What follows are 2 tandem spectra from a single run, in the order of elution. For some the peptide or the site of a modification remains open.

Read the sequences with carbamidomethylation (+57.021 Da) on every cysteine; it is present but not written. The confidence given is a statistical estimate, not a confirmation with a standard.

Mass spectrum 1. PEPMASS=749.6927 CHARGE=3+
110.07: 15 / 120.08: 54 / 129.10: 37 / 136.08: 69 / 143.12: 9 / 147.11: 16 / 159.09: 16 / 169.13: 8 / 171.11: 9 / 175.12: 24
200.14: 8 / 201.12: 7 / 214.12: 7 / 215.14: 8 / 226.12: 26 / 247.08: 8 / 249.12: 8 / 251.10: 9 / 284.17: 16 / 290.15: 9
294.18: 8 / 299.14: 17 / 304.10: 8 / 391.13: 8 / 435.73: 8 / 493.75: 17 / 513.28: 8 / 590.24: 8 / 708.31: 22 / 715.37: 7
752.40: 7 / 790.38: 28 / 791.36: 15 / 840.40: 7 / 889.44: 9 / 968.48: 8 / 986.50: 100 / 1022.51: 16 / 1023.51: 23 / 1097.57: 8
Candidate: SGMDMGIVNAGNLPVYDDIHK with an M+1 precursor (confidence 0.70) or SGMDMGIVN[Deamidated]AGNLPVYDDIHK (confidence 0.10) or SGMDMGIVNAGN[Deamidated]LPVYDDIHK (confidence 0.10)
Precursor neutral mass: 2246.056 Da (M+1 peak)
Peak identities (top candidate):
110.07: 15 (imm. H) / 120.08: 54 (?) / 129.10: 37 (y1-H2O) / 136.08: 69 (imm. Y) / 143.12: 9 (GI-CO internal) / 147.11: 16 (y1) / 159.09: 16 (?) / 169.13: 8 (?) / 171.11: 9 (GI internal) / 175.12: 24 (?)
200.14: 8 (?) / 201.12: 7 (?) / 214.12: 7 (VN internal) / 215.14: 8 (?) / 226.12: 26 (?) / 247.08: 8 (MD internal) / 249.12: 8 (?) / 251.10: 9 (?) / 284.17: 16 (y2) / 290.15: 9 (?)
294.18: 8 (?) / 299.14: 17 (?) / 304.10: 8 (GMD internal) / 391.13: 8 (b4) / 435.73: 8 (?) / 493.75: 17 (y8++) / 513.28: 8 (?) / 590.24: 8 (?) / 708.31: 22 (?) / 715.37: 7 (?)
752.40: 7 (?) / 790.38: 28 (y6) / 791.36: 15 (?) / 840.40: 7 (?) / 889.44: 9 (y7) / 968.48: 8 (y8-H2O) / 986.50: 100 (y8) / 1022.51: 16 (?) / 1023.51: 23 (?) / 1097.57: 8 (?)

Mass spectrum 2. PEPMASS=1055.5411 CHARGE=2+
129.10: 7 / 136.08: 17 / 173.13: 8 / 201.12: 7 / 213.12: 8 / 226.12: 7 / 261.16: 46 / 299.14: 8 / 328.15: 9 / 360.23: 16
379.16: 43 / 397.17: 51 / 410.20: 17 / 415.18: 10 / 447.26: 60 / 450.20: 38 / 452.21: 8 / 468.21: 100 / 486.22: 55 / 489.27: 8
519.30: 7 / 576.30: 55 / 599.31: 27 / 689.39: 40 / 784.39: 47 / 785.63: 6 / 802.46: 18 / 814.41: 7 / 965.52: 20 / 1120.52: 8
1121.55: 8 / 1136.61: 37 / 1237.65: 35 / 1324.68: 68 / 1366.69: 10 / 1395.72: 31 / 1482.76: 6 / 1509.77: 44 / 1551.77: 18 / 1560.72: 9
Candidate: [Acetyl]-SLSSAINASTGNYLLESVNK (confidence 0.99)
Elemental formula: C90H148N24O34
Calculated monoisotopic mass: 2109.0590 Da
Precursor error: +4.1 ppm
Precursor neutral mass: 2109.068 Da
Peak identities:
129.10: 7 (y1-H2O) / 136.08: 17 (imm. Y) / 173.13: 8 (LS-CO internal) / 201.12: 7 (LS internal) / 213.12: 8 (?) / 226.12: 7 (?) / 261.16: 46 (y2) / 299.14: 8 (?) / 328.15: 9 (?) / 360.23: 16 (y3)
379.16: 43 (?) / 397.17: 51 (?) / 410.20: 17 (?) / 415.18: 10 (?) / 447.26: 60 (y4) / 450.20: 38 (?) / 452.21: 8 (?) / 468.21: 100 (?) / 486.22: 55 (?) / 489.27: 8 (?)
519.30: 7 (?) / 576.30: 55 (y5) / 599.31: 27 (?) / 689.39: 40 (y6) / 784.39: 47 (?) / 785.63: 6 (?) / 802.46: 18 (?) / 814.41: 7 (?) / 965.52: 20 (y8) / 1120.52: 8 (?)
1121.55: 8 (?) / 1136.61: 37 (y10) / 1237.65: 35 (y11) / 1324.68: 68 (y12) / 1366.69: 10 (?) / 1395.72: 31 (y13) / 1482.76: 6 (?) / 1509.77: 44 (y14) / 1551.77: 18 (?) / 1560.72: 9 (?)

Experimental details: The biological source of the sample is Homo sapiens. Digestion: trypsin. Peptides were fragmented with HCD.